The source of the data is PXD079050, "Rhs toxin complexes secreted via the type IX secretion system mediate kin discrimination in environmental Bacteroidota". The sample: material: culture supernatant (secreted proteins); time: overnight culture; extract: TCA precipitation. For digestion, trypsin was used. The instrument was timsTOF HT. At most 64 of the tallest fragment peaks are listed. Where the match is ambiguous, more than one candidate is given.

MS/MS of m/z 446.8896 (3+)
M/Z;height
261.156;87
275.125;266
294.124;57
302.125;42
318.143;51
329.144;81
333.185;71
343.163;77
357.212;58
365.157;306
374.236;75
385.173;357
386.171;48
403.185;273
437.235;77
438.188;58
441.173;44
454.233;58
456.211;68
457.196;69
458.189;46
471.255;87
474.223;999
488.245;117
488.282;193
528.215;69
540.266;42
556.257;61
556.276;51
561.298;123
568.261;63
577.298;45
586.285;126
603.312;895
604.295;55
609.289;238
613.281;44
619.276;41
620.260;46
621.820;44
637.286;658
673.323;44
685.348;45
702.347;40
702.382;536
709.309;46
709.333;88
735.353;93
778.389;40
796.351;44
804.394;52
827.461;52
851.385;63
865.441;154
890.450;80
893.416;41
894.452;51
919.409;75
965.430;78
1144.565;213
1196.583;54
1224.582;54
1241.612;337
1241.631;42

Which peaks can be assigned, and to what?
{"y2+": 261.16, "y3+": 374.24, "y4+": 488.28, "y5+": 603.31, "y6+": 702.38, "y7+": 865.44, "b2+": 275.13, "b3+": 403.19, "b4+": 474.22, "b5+": 637.29, "b7+": 851.39, "b8+": 965.43, "y3-NH3+": 357.21, "y4-NH3+": 471.26, "y5-NH3+": 586.29, "y6-NH3+": 685.35, "b3-H2O+": 385.17, "b4-H2O+": 456.21, "b4-NH3+": 457.20, "b5-H2O+": 619.28, "b5-NH3+": 620.26, "a5+": 609.29, "int. VDN": 329.14, "int. DNL": 343.16}

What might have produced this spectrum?
HHQAYVDNLNK
Match confidence: high